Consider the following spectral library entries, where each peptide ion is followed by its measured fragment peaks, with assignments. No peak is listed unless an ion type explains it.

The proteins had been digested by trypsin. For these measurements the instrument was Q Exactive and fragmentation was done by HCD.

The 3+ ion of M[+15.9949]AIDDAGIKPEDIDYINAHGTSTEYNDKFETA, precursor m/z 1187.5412
244.129(22) (internal DK)|268.166(18) (b3-CH4SO)|277.118(23) (internal FE)|332.164(100) (b3)|342.130(25) (internal PED)|358.172(13) (internal NDK)|359.120(19) (internal DDAG)|447.191(26) (b4)|562.218(39) (b5)|570.241(23) (internal PEDID)
595.309(41) (y5)|626.278(27) (b7-CH4SO)|633.255(21) (b6)|690.276(36) (b7)|710.335(17) (y6)|739.363(23) (b8-CH4SO)|750.850(14) (b14++)|775.366(14) (a8)|803.362(34) (b8)|824.379(17) (y7)
987.445(17) (y8)|1166.206(32) (parent-CH4SO+++)|1287.588(14) (b24++)|1304.560(14) (y11)|1315.583(29) (y23++)|1316.083(62) (y23++ isotope)|1369.123(16) (b25++)|1379.634(20) (y24++)|1380.131(40) (y24++ isotope)|1436.689(23) (b14-CH4SO)
1462.636(57) (y13)|1483.656(26) (b27++)|1500.695(47) (b14)|1548.708(15) (y28-H2O++)|1599.692(33) (y14)|1784.769(20) (y16)
Match probability: 99%

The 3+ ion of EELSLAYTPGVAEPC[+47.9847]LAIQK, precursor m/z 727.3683
155.081(25) (internal PG)|173.092(7) (internal AE-CO)|173.129(7) (internal LS-CO)|183.113(6) (internal LS-H2O)|185.128(5) (internal LA)|201.087(12) (internal AE)|201.123(12) (internal LS)|207.113(6) (internal AY-CO)|231.097(11) (a2)|235.108(6) (internal AY)
241.082(10) (b2-H2O)|242.150(11) (internal IQ)|254.150(30) (internal PGV)|256.129(5) (internal TPG)|257.161(29) (y2-H2O)|258.145(43) (y2-NH3)|259.092(23) (b2)|265.118(9) (internal YT)|272.160(7) (internal SLA)|275.171(58) (y2)
325.187(15) (internal PGVA)|354.166(9) (b3-H2O)|362.138(12) (internal PC[+47.9847]L)|372.177(7) (b3)|388.255(51) (y3)|433.175(17) (internal PC[+47.9847]LA)|441.198(18) (b4-H2O)|454.230(51) (internal PGVAE)|459.293(100) (y4)|546.259(9) (internal PC[+47.9847]LAI)
554.283(7) (b5-H2O)|572.377(20) (y5)|625.319(12) (b6-H2O)|643.329(8) (b6)|723.371(6) (y6)|788.379(5) (b7-H2O)|820.423(54) (y7)|889.433(10) (b8-H2O)|907.442(5) (b8)|1273.647(5) (y12)
Match probability: 90%